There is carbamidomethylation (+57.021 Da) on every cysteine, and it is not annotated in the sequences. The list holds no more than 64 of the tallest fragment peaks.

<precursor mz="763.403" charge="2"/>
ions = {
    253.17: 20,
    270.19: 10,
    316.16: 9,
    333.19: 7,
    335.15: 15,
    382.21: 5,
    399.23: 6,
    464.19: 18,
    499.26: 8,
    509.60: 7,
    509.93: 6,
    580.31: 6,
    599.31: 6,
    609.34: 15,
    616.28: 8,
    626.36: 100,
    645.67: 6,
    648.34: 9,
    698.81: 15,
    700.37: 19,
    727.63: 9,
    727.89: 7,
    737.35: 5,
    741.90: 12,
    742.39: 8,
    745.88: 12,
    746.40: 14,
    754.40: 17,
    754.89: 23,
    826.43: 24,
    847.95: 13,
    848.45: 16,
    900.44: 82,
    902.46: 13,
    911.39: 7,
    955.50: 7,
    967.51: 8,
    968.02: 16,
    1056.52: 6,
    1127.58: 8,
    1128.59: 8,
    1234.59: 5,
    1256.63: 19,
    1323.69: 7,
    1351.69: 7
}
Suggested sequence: LREATEAEPPVSAR - high, 99%
Modifications: none
Formula: C64H108N20O23
Cleavages seen: 9 of 13
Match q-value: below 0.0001
Protein's organism: Myxococcus xanthus
Observed mass: 1524.791 Da
Ion assignments:
ion	m/z
b2-NH3	253.17
b2	270.19
y3-NH3	316.16
y3	333.19
b3-NH3	382.21
b3	399.23
b9 2+	499.26
y6-NH3	609.34
y6	626.36
b6	700.37
precursor-H2O 2+	754.40
precursor-NH3 2+	754.89
y8	826.43
b8	900.44
y9	955.50
y10	1056.52
y11	1127.58
y11 13C	1128.59
y12	1256.63
a13	1323.69
b13	1351.69

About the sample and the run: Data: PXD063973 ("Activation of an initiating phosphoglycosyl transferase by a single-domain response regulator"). The sample originates from Myxococcus xanthus DK 1622. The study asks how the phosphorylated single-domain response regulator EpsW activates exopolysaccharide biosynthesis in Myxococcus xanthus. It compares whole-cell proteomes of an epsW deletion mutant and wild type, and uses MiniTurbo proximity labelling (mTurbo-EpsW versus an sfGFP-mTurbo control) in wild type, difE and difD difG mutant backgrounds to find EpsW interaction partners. The sample: strain: DK1622 background; material: cells. For digestion, trypsin was used. Instrument: Orbitrap Exploris 480; fragmentation: HCD.